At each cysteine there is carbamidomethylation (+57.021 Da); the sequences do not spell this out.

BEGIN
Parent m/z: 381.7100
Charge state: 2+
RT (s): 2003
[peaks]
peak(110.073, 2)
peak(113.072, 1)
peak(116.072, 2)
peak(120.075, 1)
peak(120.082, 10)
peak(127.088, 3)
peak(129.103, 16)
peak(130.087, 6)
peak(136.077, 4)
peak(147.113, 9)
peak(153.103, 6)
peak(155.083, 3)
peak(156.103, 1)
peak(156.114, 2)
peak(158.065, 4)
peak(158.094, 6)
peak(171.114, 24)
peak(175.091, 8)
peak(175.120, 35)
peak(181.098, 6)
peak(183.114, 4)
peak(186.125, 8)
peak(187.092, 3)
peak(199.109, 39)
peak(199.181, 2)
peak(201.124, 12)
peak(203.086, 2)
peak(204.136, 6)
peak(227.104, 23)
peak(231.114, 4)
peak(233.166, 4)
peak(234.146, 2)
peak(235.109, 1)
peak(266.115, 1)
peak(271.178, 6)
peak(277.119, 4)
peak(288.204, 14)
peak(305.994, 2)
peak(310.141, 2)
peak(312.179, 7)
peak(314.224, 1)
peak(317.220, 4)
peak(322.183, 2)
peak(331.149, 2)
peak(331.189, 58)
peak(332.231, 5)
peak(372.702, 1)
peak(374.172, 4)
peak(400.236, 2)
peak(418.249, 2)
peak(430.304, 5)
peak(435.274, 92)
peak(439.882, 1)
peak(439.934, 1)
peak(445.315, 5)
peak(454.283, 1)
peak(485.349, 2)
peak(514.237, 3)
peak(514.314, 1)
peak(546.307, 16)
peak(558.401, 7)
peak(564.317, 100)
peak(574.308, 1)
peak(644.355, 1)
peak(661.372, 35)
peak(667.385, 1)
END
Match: TPEFLR
ID confidence: 90%
Could also be: none
Modifications: none; Error: -2.3 ppm; Share of listed intensity explained: 74%
Explained peaks: 175.120 = y1, 288.204 = y2, 435.274 = y3, 564.317 = y4, 661.372 = y5, 331.189 = y5^2, 199.109 = b2, 158.094 = y1-17, 271.178 = y2-17, 418.249 = y3-17, 546.307 = y4-18, 322.183 = y5-18^2, 181.098 = b2-18, 310.141 = b3-18, 171.114 = a2, 227.104 = int. PE, 277.119 = int. EF, 374.172 = int. PEF, 120.082 = imm F

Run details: The sample was taken from Homo sapiens. Fragment ions were generated by HCD.